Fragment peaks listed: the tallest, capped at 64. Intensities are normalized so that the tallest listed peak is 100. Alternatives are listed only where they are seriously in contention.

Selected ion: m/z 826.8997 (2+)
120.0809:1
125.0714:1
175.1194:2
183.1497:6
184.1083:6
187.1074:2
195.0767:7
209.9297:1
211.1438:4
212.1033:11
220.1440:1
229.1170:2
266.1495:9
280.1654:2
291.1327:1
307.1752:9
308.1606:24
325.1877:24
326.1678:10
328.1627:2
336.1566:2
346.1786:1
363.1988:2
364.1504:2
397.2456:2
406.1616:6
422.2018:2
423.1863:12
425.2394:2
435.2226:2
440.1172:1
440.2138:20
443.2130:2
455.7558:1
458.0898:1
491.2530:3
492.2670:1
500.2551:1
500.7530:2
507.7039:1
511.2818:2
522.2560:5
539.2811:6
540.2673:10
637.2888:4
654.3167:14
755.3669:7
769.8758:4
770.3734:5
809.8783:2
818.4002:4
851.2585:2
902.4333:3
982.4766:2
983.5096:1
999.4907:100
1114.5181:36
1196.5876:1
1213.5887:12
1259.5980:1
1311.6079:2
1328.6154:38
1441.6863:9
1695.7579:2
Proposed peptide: NPIDVDPFTYQSTR
Reliability: near certain, 99%
Other possibilities: nothing close
Modified residues: none
Theoretical neutral mass: 1651.7842 Da
Share of listed intensity explained: 86%
Source protein: Oxidative stress-induced growth inhibitor 1 (OSGIN1, Q9UJX0)
Protein positions: 425-438
Taxon: Homo sapiens
Observed mass: 1651.785 Da
Residues the ladder does not order: S12-T13
Assigned peaks: 175.1194 is y1 | 363.1988 is y3 | 491.2530 is y4 | 755.3669 is y6 | 902.4333 is y7 | 500.2551 is y8²⁺ | 1114.5181 is y9 | 1213.5887 is y10 | 1328.6154 is y11 | 1441.6863 is y12 | 769.8758 is y13²⁺ | 212.1033 is b2 | 325.1877 is b3 | 440.2138 is b4 | 539.2811 is b5 | 654.3167 is b6 | 999.4907 is b9 | 346.1786 is y3-NH3 | 443.2130 is y7-NH3²⁺ | 982.4766 is y8-NH3 | 1311.6079 is y11-NH3 | 195.0767 is b2-NH3 | 307.1752 is b3-H2O | 308.1606 is b3-NH3 | 422.2018 is b4-H2O | 423.1863 is b4-NH3 | 522.2560 is b5-NH3 | 637.2888 is b6-NH3 | 184.1083 is a2 | 818.4002 is precursor-NH3²⁺ | 183.1497 is int(PI-CO) | 211.1438 is int(PI) | 229.1170 is int(ID) | 425.2394 is int(PIDV) | 540.2673 is int(PIDVD) | 120.0809 is imm(F) | 770.3734 is y13²⁺+i

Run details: The sample material stems from Homo sapiens. The proteins underwent trypsin digestion. Frag. method: HCD.